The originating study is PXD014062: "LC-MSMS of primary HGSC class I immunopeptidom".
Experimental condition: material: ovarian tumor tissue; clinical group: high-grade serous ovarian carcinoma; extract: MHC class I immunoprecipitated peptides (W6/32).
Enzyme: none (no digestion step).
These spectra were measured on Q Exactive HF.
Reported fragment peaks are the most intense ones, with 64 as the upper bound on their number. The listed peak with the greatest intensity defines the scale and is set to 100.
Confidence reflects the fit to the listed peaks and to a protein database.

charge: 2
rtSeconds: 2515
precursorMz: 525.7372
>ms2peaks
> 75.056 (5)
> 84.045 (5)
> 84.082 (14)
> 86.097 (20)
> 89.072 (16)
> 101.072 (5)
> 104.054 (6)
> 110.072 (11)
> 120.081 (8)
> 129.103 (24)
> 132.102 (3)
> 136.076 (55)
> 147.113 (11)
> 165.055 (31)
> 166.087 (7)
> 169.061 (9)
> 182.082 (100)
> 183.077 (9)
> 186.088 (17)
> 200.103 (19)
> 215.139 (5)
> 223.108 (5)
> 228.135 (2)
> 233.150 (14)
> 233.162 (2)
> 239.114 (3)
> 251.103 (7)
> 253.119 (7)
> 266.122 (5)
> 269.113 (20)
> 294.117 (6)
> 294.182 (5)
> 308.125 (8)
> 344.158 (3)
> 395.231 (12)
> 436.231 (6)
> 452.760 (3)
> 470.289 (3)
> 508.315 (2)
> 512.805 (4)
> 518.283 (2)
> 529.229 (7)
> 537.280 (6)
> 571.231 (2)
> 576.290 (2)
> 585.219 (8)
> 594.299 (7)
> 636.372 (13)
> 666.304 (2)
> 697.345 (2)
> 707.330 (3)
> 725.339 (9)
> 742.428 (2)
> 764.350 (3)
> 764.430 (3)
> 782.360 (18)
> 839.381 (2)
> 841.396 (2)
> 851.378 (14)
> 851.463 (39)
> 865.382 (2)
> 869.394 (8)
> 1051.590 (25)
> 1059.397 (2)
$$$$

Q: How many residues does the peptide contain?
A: 10 amino acid residues.

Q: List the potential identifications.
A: GQIHTGMGSY
Assignment confidence: 99%

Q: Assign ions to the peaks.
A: 182.082 is y1; 136.076 is imm Y; 86.097 is imm L/I; 269.113 is y2; 782.360 is b8; 186.088 is b2; 851.378 is b9-H2O; 110.072 is imm H; 725.339 is b7; 169.061 is b2-NH3; 308.125 is y3-H2O; 869.394 is b9; 251.103 is y2-H2O; 594.299 is b6; 436.231 is b4; 104.054 is imm M; 537.280 is b5; 101.072 is imm Q; 84.045 is imm Q-NH3; 764.350 is b8-H2O; 239.114 is internal HT; 707.330 is b7-H2O; 576.290 is b6-H2O; 865.382 is y8; 841.396 is a9; 697.345 is a7
Further peaks fit a co-eluting peptide: AQSQGAITFK, charge 2, m/z 525.78; its peaks: 147.113 is y1; 200.103 is b2; 294.182 is y2; 395.231 is y3; 508.315 is y4; 636.372 is y6; 764.430 is y7; 851.463 is y8